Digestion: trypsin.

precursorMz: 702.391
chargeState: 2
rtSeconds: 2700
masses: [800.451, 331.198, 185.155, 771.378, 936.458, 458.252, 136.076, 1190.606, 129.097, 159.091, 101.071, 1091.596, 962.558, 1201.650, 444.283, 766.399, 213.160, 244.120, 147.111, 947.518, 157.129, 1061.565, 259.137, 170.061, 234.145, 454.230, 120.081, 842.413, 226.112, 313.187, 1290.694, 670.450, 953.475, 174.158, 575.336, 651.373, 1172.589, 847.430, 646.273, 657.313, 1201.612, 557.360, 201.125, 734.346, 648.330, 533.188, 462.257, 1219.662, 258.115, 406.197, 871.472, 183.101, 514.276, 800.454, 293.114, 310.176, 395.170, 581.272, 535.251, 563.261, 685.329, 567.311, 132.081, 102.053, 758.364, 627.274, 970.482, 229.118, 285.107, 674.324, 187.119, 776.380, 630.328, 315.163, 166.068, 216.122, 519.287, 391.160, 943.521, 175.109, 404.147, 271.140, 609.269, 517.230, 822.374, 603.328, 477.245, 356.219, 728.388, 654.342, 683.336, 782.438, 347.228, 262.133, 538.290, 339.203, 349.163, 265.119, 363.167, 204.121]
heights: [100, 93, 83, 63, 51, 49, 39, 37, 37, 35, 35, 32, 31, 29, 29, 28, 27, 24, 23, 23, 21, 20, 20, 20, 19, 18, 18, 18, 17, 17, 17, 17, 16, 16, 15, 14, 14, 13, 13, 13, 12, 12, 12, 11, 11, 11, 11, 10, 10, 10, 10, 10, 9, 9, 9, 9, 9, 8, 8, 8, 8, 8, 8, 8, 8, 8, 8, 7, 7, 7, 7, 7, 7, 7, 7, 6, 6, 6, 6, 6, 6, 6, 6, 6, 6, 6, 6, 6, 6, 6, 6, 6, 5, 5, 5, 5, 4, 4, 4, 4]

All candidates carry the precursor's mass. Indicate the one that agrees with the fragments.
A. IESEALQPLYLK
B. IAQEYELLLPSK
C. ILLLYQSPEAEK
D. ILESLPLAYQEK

B: IAQEYELLLPSK. Matched b and y ions per candidate: 3 for A, 13 for B, 2 for C and 3 for D.

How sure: 99%
Explained peaks: imm. Q = 101.071; imm. Y = 136.076; y1 = 147.111; y2 = 234.145; b3 = 313.187; y3 = 331.198; int ELL = 356.219; int YEL = 406.197; y4 = 444.283; y5 = 557.360; y6 = 670.450; b6 = 734.346; b7 = 847.430; y8 = 962.558; y9 = 1091.596; y10-18 = 1201.650; y10 = 1219.662; y11 = 1290.694
Likely interfering peptide: IVENFPQLDLSK (2+, m/z 701.88): b2 = 213.160; y3 = 347.228; y4 = 462.257; y5 = 575.336; y7 = 800.451; y8 = 947.518; y9 = 1061.565; y10 = 1190.606